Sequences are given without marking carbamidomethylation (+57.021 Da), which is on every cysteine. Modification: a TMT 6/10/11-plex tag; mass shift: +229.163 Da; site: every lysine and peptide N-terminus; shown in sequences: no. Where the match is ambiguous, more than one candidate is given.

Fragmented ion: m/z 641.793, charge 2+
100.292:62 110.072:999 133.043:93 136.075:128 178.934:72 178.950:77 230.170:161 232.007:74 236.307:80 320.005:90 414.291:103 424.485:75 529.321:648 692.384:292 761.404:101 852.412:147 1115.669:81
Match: ALDYCHSMG
ID confidence: fairly confident
Close rivals: none in contention
Formula: C51[13C]4H84N13[15N]O17S2
Bond coverage: 4 of 8
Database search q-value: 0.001
Residues the ladder does not order: A1-L2, H6-G9
Peak annotations:
mz,ion
110.072,imm(H)
133.043,imm(C(cam))
136.075,imm(Y)
230.170,tag ion
414.291,b2
529.321,b3
692.384,b4
852.412,b5

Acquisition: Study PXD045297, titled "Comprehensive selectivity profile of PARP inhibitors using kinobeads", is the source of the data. Sample source (organism): Homo sapiens. Experimental condition: material: lysate mix of HEK293, K-562, HepG2 cells and placenta; method: kinobeads pull-down, TMT labelled. The sample was digested using trypsin.